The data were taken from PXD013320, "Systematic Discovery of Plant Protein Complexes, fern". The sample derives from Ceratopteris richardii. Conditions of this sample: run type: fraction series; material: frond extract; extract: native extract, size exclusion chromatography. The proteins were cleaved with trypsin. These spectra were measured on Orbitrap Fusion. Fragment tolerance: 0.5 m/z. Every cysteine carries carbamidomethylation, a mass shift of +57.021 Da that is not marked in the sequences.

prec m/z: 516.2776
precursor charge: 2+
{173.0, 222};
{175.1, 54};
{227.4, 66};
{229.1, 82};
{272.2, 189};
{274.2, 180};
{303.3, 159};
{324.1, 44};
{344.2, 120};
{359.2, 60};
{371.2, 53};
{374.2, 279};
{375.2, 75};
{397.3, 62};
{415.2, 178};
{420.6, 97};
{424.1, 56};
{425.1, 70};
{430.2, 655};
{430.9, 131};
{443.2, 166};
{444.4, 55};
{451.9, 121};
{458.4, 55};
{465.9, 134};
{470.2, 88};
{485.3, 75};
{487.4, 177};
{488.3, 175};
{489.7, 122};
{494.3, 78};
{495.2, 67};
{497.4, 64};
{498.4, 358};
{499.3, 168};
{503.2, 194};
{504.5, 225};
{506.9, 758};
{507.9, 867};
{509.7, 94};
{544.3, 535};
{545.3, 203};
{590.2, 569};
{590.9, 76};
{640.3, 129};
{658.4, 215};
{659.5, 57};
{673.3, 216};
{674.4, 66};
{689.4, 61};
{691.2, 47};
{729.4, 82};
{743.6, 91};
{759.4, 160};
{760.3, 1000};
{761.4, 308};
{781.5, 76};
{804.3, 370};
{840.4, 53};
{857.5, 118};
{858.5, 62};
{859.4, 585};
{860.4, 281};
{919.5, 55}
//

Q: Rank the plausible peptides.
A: TAVSEGLAQR
Match confidence: almost certain
Alternatives: -

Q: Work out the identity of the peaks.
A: b2 (173.0) | y1 (175.1) | b3 (272.2) | y2 (303.3) | b4 (359.2) | y3 (374.2) | y3 isotope (375.2) | y8^2+ (430.2) | y9^2+ (465.9) | y4 (487.4) | p-H2O^2+ (506.9) | y5 (544.3) | b7-H2O (640.3) | b7 (658.4) | b7 isotope (659.5) | y6 (673.3) | y6 isotope (674.4) | b8 (729.4) | y7 (760.3) | y7 isotope (761.4) | b9-NH3 (840.4) | b9 (857.5) | b9 isotope (858.5) | y8 (859.4) | y8 isotope (860.4)